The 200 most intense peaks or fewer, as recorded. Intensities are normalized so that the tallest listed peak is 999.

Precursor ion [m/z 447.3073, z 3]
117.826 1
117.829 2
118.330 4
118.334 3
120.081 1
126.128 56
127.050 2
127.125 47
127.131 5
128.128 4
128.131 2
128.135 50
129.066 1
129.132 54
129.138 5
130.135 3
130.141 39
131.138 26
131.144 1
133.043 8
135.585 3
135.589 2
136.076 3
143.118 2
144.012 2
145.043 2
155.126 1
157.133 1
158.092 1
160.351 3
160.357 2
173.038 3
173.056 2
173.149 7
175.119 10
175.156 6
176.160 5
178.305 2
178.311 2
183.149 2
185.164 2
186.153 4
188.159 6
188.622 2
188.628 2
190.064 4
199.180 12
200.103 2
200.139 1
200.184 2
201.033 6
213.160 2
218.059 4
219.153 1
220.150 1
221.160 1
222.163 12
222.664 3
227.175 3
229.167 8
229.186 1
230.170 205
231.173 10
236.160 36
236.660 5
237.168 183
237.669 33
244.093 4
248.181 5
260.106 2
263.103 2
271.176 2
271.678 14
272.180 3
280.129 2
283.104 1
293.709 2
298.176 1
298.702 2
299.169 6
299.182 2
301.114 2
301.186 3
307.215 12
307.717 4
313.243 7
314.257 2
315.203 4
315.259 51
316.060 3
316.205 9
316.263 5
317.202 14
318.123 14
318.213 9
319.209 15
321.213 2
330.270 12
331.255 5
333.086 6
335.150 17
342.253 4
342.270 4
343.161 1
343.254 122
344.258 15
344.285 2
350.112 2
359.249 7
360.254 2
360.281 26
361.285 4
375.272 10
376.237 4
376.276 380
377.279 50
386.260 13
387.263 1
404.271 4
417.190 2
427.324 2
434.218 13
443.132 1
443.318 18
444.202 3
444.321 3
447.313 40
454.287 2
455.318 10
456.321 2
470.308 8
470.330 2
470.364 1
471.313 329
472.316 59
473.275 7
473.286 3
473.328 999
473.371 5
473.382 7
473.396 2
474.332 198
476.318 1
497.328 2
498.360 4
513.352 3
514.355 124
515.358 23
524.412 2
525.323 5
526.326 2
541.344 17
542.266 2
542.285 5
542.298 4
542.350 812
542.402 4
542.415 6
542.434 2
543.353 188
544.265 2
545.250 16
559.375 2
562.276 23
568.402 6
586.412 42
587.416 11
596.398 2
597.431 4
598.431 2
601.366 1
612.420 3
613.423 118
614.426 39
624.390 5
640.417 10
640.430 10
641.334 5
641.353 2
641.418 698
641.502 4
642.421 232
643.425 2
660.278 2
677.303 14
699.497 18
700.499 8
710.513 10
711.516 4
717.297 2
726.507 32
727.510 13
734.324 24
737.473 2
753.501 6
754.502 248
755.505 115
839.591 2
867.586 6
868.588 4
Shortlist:
1) [TMT6plex]-IQAVLLPK[TMT6plex] - 0.99
Mods: a TMT 6/10/11-plex tag on the N-terminus and a TMT 6/10/11-plex tag on K8 | Calculated monoisotopic mass: 1338.9005 Da | Error: -0.3 ppm | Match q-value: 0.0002 | Precursor neutral mass: 1338.900 Da | Specificity: one end was not made by the enzyme | Order not shown by the fragments: none
Peaks accounted for: tag reporter at 126.128, tag reporter at 127.125, tag reporter at 127.131, tag reporter at 128.128, tag reporter at 128.131, tag reporter at 128.135, tag reporter at 129.132, tag reporter at 129.138, tag reporter at 130.135, tag reporter at 130.141, tag reporter at 131.138, tag reporter at 131.144, VL-CO internal at 185.164, LL-CO internal at 199.180, QA internal at 200.103, LL-CO internal isotope at 200.184, VL internal at 213.160, LL internal at 227.175, tag ion at 230.170, tag ion isotope at 231.173, y2++ at 237.168, y2++ isotope at 237.669, y3++ at 293.709, QAV internal at 299.169, a1 at 315.259, a1 isotope at 316.263, b1 at 343.254, b1 isotope at 344.258, y1-NH3 at 359.249, y1-NH3 isotope at 360.254, y1 at 376.276, y1 isotope at 377.279, a2 at 443.318, a2 isotope at 444.321, b2-NH3 at 454.287, y2-H2O at 455.318, y2-H2O isotope at 456.321, b2 at 471.313, b2 isotope at 472.316, y2 at 473.328, a3 at 514.355, a3 isotope at 515.358, b3-NH3 at 525.323, b3-NH3 isotope at 526.326, b3 at 542.350, y3-H2O at 568.402, y3 at 586.412, y3 isotope at 587.416, a4 at 613.423, a4 isotope at 614.426, b4-NH3 at 624.390, b4 at 641.418, b4 isotope at 642.421, b4 2nd isotope at 643.425, y4 at 699.497, y4 isotope at 700.499, a5 at 726.507, a5 isotope at 727.510, b5-NH3 at 737.473, b5 at 754.502, b5 isotope at 755.505, a6 at 839.591, b6 at 867.586, b6 isotope at 868.588

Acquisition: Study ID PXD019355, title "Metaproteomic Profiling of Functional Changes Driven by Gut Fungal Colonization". The sample comes from Mus musculus. Sample conditions: material: jejunal tissue. Digestion enzyme: trypsin. Acquired on Orbitrap Fusion Lumos with HCD.